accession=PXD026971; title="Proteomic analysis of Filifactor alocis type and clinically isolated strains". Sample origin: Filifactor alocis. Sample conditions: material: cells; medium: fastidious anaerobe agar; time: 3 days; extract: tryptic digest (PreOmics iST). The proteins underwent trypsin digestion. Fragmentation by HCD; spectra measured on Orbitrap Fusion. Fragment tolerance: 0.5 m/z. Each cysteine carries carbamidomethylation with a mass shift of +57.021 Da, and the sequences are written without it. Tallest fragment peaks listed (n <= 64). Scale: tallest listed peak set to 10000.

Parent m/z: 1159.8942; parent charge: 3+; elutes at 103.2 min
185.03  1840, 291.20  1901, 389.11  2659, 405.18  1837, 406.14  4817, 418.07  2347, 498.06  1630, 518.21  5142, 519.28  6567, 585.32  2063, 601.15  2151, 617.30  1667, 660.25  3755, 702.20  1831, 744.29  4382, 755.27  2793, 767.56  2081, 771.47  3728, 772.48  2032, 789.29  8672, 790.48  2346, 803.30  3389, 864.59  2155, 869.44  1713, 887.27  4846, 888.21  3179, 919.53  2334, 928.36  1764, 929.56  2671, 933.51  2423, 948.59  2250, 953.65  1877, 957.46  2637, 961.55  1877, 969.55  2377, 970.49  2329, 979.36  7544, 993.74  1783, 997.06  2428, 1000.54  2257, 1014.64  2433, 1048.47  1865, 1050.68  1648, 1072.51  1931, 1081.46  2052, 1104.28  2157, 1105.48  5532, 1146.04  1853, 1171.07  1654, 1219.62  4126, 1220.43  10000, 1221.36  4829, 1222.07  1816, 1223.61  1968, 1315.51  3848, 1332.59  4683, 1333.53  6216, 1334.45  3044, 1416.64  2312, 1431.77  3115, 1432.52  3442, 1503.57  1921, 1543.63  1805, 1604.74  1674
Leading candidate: LGAFGLTEPNAGTDAAGQTTTAVLDGDEWVLN[+0.9840]GSK [favoured]
Precursor neutral mass: 3476.661 Da
Interpreted peaks: {"291.20": "y3", "389.11": "b4", "406.14": "y4", "519.28": "y5", "601.15": "y6-NH3", "660.25": "b7", "789.29": "b8", "790.48": "b8 isotope", "803.30": "y15++", "887.27": "b19++", "928.36": "b20-H2O++", "933.51": "y8", "1000.54": "b10", "1014.64": "b22-H2O++", "1048.47": "y9", "1105.48": "y10", "1220.43": "y11", "1221.36": "y11 isotope", "1315.51": "y12-H2O", "1333.53": "y12", "1334.45": "y12 isotope", "1432.52": "y13", "1503.57": "y14", "1543.63": "b17", "1604.74": "y15"}